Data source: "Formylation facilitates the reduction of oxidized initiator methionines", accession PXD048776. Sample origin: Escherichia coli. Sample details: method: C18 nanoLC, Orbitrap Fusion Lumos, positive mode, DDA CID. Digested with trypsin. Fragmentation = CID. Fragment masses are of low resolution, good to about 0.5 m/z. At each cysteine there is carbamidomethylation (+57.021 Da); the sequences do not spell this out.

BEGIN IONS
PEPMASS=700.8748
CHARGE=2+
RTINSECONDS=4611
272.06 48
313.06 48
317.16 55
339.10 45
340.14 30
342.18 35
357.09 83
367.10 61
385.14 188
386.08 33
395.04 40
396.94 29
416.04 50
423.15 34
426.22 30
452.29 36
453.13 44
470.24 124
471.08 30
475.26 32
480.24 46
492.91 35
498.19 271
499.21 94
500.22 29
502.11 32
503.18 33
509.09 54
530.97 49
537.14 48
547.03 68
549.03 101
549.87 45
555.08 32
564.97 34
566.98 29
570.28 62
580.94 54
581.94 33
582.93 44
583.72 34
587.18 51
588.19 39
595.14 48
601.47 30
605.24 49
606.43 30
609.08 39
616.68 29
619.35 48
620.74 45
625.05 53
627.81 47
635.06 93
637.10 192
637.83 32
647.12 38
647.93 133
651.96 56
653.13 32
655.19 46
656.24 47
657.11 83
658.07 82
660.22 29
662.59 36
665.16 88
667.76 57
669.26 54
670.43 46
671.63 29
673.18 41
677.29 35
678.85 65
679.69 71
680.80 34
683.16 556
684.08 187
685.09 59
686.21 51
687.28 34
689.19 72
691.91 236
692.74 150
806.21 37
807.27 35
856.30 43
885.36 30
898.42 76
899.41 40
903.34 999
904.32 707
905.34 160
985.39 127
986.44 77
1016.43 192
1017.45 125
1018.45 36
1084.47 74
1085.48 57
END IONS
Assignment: LDGVIPGW[Oxidation]TEGLK
Conf.: 75%
Lower-ranked matches: LDGVIP[Oxidation]GWTEGLK (15%)
The doubt is over which residue is modified.
Peak assignments (best match):
- y3, 317.16
- a4, 357.09
- b4-H2O, 367.10
- b4, 385.14
- b4 M+1, 386.08
- a5, 470.24
- b5-H2O, 480.24
- b5, 498.19
- b5 M+1, 499.21
- precursor-H2O++, 691.91
- y8-H2O, 885.36
- y8, 903.34
- y8 M+1, 904.32
- y9, 1016.43
- y9 M+1, 1017.45
- b10, 1084.47
- b10 M+1, 1085.48